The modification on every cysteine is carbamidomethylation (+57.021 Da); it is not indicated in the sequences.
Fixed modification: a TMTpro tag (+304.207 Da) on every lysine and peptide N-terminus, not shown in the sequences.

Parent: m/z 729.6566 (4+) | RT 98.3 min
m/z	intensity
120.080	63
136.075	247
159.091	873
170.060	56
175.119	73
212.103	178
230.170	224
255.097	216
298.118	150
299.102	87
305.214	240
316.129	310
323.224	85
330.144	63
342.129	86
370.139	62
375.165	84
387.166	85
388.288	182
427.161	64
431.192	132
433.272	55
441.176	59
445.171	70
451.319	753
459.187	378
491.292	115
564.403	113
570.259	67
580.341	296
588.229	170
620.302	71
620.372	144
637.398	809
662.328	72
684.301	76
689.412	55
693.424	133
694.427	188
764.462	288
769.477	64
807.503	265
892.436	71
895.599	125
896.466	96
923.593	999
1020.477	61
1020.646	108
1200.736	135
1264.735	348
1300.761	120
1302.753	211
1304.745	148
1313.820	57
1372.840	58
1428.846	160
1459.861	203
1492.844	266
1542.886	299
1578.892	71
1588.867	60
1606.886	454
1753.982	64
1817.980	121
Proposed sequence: WKPPM[+15.9949]IDNPNYQGIWK - toss-up, 60%; or WKPP[+15.9949]MIDNPNYQGIWK - long shot, 30%; or WKP[+15.9949]PMIDNPNYQGIWK - long shot, 5%
Localization is not certain.
Protein: Calnexin (Canx, P35564)
Residues: 384-399
Neutral mass: 2914.597 Da
Ion assignments, assuming the first:
Imm-Y 136.075
Imm-W 159.091
int(NP) 212.103
cleaved tag 305.214
int(PNY) 375.165
y1 451.319
b1 491.292
int(PPM[+15.9949]ID) 570.259
y2-NH3 620.372
y2 637.398
int(PPM[+15.9949]IDN) 684.301
b6 2+ 689.412
y4 807.503
a2 895.599
b2 923.593
b3 1020.646
b5-CH4SO 1200.736
b5 1264.735
b6-CH4SO 1313.820
b7-CH4SO 1428.846
b7 1492.844
b8-CH4SO 1542.886
a8 1578.892
b8-H2O 1588.867
b8 1606.886
b10-CH4SO 1753.982
b10 1817.980

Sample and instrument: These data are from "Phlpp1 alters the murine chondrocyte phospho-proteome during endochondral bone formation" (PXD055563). Organism of origin: Mus musculus. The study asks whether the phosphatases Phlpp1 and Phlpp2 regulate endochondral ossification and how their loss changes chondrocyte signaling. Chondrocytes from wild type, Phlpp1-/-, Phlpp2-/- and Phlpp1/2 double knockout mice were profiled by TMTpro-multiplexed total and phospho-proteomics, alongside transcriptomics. The sample: material: chondrocytes; extract: total protein (unenriched); fraction: 10. Protease: trypsin. Acquisition was done on Orbitrap Fusion Lumos.